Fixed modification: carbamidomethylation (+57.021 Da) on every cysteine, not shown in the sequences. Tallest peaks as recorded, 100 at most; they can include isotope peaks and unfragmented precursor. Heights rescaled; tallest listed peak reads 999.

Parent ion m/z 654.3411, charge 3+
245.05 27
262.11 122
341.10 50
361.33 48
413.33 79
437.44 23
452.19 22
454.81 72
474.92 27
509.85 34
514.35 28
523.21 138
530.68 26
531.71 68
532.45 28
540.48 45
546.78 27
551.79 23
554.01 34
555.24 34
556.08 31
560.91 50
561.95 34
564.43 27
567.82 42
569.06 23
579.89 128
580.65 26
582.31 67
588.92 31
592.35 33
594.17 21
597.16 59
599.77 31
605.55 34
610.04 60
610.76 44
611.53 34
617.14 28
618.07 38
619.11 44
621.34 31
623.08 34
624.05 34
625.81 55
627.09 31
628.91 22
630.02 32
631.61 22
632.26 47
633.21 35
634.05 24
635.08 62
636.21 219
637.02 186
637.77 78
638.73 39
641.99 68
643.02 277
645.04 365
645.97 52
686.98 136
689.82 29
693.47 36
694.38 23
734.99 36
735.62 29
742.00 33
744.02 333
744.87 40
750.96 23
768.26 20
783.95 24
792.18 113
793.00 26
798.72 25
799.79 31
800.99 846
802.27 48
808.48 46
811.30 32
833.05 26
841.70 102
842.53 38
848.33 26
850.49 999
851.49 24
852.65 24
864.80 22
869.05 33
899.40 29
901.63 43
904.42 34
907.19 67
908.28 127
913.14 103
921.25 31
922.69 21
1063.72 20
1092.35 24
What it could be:
- FNVNNTILHPEIVECR(+6) (0.99)
Modified residues: a heavy SILAC label on R16
Formula: C79[13C]6H135N25O26S
Precursor mass error: +4.2 ppm
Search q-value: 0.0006
Protein match: Xaa-Pro dipeptidase (Pepd, Q11136)
Position in protein: 169-184
Organism: Mus musculus
Order taken from the database: F1-N2, P10-E14, C15-R16
Fragment ions: b2 at 262.11, y2 at 341.10, b3 at 361.33, y8^2 at 523.21, y9^2 at 579.89, y10^2 at 636.21, y11^2 at 686.98, y12^2 at 744.02, y13-H2O^2 at 792.18, y13^2 at 800.99, y14-H2O^2 at 841.70, y14^2 at 850.49, y7 at 908.28

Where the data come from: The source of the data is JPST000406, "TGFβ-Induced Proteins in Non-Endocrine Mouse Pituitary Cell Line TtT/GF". Organism of origin: Mus musculus. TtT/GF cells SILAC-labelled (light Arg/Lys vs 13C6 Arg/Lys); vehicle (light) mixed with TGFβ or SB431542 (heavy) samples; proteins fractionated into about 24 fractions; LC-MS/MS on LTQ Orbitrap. Proteins were subjected to digestion with trypsin. Data were collected on LTQ Orbitrap. The fragment scans are low resolution (about ±0.5 m/z).